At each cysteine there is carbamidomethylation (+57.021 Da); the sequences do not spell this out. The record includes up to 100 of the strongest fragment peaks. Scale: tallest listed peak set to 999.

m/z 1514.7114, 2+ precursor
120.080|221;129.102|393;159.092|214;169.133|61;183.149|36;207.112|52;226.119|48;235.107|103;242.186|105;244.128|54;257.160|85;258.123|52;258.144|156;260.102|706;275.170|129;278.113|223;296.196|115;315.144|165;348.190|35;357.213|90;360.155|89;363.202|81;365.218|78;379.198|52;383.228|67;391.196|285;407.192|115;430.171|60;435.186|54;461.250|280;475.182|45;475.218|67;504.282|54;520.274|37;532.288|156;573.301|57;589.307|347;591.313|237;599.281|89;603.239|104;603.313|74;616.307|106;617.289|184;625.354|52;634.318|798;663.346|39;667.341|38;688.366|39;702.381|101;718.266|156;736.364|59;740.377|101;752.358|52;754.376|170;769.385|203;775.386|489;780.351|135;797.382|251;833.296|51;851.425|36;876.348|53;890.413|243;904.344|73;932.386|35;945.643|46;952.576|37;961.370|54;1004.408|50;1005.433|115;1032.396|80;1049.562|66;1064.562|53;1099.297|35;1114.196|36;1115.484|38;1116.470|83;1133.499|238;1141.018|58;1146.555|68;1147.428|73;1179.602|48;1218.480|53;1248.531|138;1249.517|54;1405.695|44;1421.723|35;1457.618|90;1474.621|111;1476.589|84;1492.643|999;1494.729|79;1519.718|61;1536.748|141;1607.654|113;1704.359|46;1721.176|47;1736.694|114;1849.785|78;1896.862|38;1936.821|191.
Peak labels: 120.080 (Imm-F), 129.102 (y1-H2O), 159.092 (Imm-W), 242.186 (internal-IK), 244.128 (internal-KD), 257.160 (y2-H2O), 258.123 (internal-AW), 258.144 (y2-NH3), 260.102 (b2-H2O), 275.170 (y2), 278.113 (b2), 296.196 (internal-PVV), 315.144 (internal-WQ), 357.213 (internal-IKD), 360.155 (internal-DPF), 363.202 (a3), 383.228 (internal-PVVS), 391.196 (b3), 407.192 (internal-KDY), 430.171 (internal-DWGA), 461.250 (y3), 475.182 (internal-DPFD), 475.218 (internal-DYPV), 504.282 (internal-FIKD), 520.274 (internal-IKDY), 532.288 (y4), 589.307 (y5), 603.239 (internal-PFDQD), 616.307 (b5-H2O), 617.289 (b5-NH3), 625.354 (internal-PVVSIE), 634.318 (b5), 718.266 (internal-PFDQDD), 769.385 (a6), 775.386 (y6), 780.351 (b6-NH3), 797.382 (b6), 890.413 (y7), 1005.433 (y8), 1115.484 (y9-H2O), 1116.470 (y9-NH3), 1133.499 (y9), 1179.602 (b10), 1248.531 (y10), 1421.723 (b12), 1474.621 (y12-H2O), 1492.643 (y12), 1519.718 (b13-NH3), 1536.748 (b13), 1607.654 (y13), 1736.694 (y14), 1849.785 (y15), 1936.821 (y16)
Top hit: [+43.0058]-SFIKDYPVVSIEDPFDQDDWGAWQK (0.99)
Formula: C140H194N32O44 | Calculated mass: 3027.3927 Da | Precursor mass error: +5.1 ppm | Backbone bonds with an ion: 18 of 24 | Organism: Homo sapiens

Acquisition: Source organism: Homo sapiens. Conditions of this sample: clinical group: histologically normal; time: fetal; material: testis; extract: basic reversed-phase peptide fractionation; method: basic reversed-phase fractionation, LTQ Orbitrap Elite; fraction: 11. enzyme=trypsin. Ion dissociation was performed by HCD.